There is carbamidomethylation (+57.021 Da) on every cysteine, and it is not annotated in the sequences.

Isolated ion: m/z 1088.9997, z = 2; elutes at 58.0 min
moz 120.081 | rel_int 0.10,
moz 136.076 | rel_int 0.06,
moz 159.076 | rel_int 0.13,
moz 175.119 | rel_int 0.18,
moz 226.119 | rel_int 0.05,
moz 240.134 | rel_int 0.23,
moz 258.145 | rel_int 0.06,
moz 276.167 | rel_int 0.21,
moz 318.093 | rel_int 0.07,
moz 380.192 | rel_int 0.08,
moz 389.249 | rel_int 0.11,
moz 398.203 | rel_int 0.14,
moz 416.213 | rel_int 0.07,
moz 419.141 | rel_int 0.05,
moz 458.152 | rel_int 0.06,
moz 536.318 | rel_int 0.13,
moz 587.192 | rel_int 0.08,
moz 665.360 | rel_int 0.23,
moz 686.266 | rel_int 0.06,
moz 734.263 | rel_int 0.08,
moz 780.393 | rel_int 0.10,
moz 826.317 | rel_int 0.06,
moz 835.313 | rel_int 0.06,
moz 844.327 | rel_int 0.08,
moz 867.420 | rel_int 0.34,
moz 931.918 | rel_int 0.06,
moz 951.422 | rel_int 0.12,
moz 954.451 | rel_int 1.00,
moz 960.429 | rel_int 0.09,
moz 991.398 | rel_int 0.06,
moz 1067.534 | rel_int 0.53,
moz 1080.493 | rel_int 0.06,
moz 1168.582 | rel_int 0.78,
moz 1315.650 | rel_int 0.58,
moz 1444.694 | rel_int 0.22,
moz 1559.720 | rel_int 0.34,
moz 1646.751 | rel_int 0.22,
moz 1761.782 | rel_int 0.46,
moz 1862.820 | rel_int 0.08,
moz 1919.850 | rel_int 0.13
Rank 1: GTVGTN(deam)SDEFTLSSDEFITR
Reliability: confident, 99%
Mods: deamidation on N6
Matched intensity: 91%
Cleavages seen: 18 of 19
Order taken from the database: G1-T2
Explained peaks:
mz,ion
120.08,immonium F
159.08,b2
175.12,y1
240.13,b3-H2O
258.15,b3
276.17,y2
318.09,int. N(deam)SD
389.25,y3
398.20,b5-H2O
416.21,b5
419.14,int. TN(deam)SD
536.32,y4
665.36,y5
780.39,y6
844.33,b9-H2O
867.42,y7
931.92,y16++
951.42,y17-H2O++
954.45,y8
960.43,y17++
991.40,b10-H2O
1067.53,y9
1168.58,y10
1315.65,y11
1444.69,y12
1559.72,y13
1646.75,y14
1761.78,y15
1862.82,y16
1919.85,y17

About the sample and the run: The sample: organism: Brassica napus; material: rapeseed protein isolate; extract: alkaline extraction, acid precipitation, soluble at pH 7.2, ultrafiltration 3 kDa. Peptides were generated by digestion with trypsin. Instrument = Orbitrap Exploris 480; fragmentation = HCD.